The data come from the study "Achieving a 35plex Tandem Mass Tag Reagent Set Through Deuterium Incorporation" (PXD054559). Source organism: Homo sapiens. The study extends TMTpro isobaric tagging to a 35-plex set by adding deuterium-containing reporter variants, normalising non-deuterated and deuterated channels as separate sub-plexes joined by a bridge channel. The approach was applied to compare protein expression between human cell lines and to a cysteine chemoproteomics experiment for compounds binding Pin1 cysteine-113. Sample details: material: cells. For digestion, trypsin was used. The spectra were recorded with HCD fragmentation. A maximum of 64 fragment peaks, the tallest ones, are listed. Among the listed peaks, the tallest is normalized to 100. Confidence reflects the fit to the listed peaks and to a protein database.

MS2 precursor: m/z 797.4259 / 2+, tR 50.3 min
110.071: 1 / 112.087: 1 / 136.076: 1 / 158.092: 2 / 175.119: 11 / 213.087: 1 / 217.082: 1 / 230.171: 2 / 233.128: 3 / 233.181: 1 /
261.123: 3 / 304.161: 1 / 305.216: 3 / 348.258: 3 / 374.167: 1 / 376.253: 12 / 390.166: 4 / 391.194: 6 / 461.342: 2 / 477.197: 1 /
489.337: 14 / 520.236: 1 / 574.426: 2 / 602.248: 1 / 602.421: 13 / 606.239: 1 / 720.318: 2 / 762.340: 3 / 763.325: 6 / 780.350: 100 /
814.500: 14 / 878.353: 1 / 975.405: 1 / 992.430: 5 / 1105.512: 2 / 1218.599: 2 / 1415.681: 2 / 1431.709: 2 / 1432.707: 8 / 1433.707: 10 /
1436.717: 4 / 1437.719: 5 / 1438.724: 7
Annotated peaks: 175.119 -> y1, 304.161 -> y2, 391.194 -> y3, 520.236 -> y4, 780.350 -> y6, 992.430 -> y8, 1105.512 -> y9, 1218.599 -> y10, 376.253 -> b1, 489.337 -> b2, 602.421 -> b3, 814.500 -> b5, 158.092 -> y1-NH3, 374.167 -> y3-NH3, 762.340 -> y6-H2O, 763.325 -> y6-NH3, 878.353 -> y7-NH3, 975.405 -> y8-NH3, 348.258 -> a1, 461.342 -> a2, 574.426 -> a3, 213.087 -> PD internal, 217.082 -> ES internal, 233.128 -> PY-CO internal, 261.123 -> PY internal, 390.166 -> PYE internal, 477.197 -> PYES internal, 602.248 -> PDPYE internal, 606.239 -> PYESE internal, 112.087 -> imm. R-NH3, 136.076 -> imm. Y, 305.216 -> cleaved tag
Top hit: (+304.21)-ALLPDPYESER [99%]
Mods: a TMTpro tag on the N-terminus | Elemental formula: C65[13C]7H113N15[15N]2O23 | Monoisotopic mass: 1592.8371 Da | Precursor mass error: +0.1 ppm | Matched intensity: 84% | Bonds covered: 8 of 10 | Protein's organism: Homo sapiens | Measured neutral mass: 1592.837 Da | Peptide ends: one end was not made by the enzyme | Order not shown by the fragments: P4-D5, P6-Y7